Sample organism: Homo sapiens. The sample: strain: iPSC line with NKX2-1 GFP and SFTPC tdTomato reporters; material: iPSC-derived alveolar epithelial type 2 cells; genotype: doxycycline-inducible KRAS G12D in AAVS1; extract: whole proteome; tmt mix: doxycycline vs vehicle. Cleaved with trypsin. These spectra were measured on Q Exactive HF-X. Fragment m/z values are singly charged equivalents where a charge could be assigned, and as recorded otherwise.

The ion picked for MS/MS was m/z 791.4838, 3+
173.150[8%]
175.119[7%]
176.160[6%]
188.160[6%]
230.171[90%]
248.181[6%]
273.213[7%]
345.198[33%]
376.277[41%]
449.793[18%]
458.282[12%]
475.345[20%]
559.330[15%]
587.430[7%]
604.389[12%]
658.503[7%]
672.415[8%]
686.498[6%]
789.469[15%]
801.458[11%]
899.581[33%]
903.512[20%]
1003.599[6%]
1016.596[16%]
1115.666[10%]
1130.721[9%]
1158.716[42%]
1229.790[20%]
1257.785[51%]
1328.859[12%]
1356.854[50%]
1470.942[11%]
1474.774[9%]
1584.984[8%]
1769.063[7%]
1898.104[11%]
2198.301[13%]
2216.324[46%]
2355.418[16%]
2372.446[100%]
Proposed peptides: {"[TMT6plex]-DLTIEK[TMT6plex]VVINGQEVK[TMT6plex]": "very strong, 99%"}
PTMs: a TMT 6/10/11-plex tag on the N-terminus, a TMT 6/10/11-plex tag on K6 and a TMT 6/10/11-plex tag on K15 | Formula: C98[13C]12H189N22[15N]3O31 | Theoretical neutral mass: 2371.4295 Da | Mass error: +0.0 ppm | Share of listed intensity explained: 73% | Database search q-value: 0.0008 | Organism: Homo sapiens | Order taken from the database: G11-Q12
What each peak is:
- whole tag, 230.17
- b1, 345.20
- y1, 376.28
- b2, 458.28
- y2, 475.35
- b3, 559.33
- y3, 604.39
- b4, 672.42
- y5, 789.47
- b5, 801.46
- y6, 903.51
- y7, 1016.60
- y8, 1115.67
- a6, 1130.72
- b6, 1158.72
- a7, 1229.79
- b7, 1257.79
- a8, 1328.86
- b8, 1356.85
- b12, 1769.06
- b13, 1898.10
- prec, 2372.45